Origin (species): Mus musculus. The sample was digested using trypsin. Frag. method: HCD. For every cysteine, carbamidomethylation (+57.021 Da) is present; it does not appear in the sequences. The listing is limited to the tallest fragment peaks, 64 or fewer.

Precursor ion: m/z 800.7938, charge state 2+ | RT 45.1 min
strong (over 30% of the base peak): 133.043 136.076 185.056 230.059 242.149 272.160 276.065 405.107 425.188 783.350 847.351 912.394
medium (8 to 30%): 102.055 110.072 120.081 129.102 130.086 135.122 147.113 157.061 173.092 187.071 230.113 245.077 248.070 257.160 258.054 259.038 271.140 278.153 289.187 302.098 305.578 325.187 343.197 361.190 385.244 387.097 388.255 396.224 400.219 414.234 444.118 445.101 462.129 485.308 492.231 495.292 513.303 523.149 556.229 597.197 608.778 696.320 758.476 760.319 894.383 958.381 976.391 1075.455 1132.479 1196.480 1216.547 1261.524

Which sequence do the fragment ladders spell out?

With m/z 800.7938 and charge 2+, the precursor has a neutral mass of 1599.573 Da.

Beginning at water plus a proton (19.018), read the y ions from the C-terminus:
y1 147.113: +128.095 = K
y2 278.153: +131.040 = M
y3 425.188: +147.035 = M(+15.99)
y4 556.229: +131.041 = M
y6 760.319: +204.090 = maybe F + G; order not shown
y7 847.351: +87.032 = S
y8 976.391: +129.040 = E
y10 1196.480: +220.089 = maybe G + Y; order not shown
The whole peptide (MH+) lies 404.10 above the last y ion, matching an open gap

b series from the N-terminal end, starting value H+ (1.007):
b2 276.065: +275.058 = maybe C(+57.02) + D; order not shown
b3 405.107: +129.042 = E
b4 462.129: +57.022 = G

From b 462.129, y 976.391 and the neutral mass: 163.07 = Y

These steps get as far as [275.058 Da]EGYES[204.090 Da]MM(ox)MK, leaving the gaps open.

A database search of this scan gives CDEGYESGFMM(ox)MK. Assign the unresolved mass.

- C(cam)D: calculated 275.058, observed 275.058
- GF: calculated 204.090, observed 204.090
Whole peptide: calculated 1599.571 Da, measured 1599.573.

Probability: 90%
Fragment assignments: 276.065 b_2 | 133.043 a_1 | 405.107 b_3 | 136.076 immonium Y | 847.351 y_7 | 783.350 y_7-CH4SO | 912.394 y_8-CH4SO | 425.188 y_3 | 976.391 y_8 | 129.102 y_1-H2O | 556.229 y_4 | 1132.479 y_10-CH4SO | 462.129 b_4 | 760.319 y_6 | 278.153 y_2 | 361.190 y_3-CH4SO | 248.070 a_2 | 696.320 y_6-CH4SO | 1196.480 y_10 | 492.231 y_4-CH4SO | 147.113 y_1 | 302.098 internal DEG | 102.055 immonium E | 444.118 b_4-H2O | 120.081 immonium F | 258.054 b_2-H2O | 958.381 y_8-H2O | 1261.524 y_11-CH4SO | 1075.455 y_9-CH4SO | 245.077 internal DE | 387.097 b_3-H2O | 187.071 internal EG | 130.086 y_1-NH3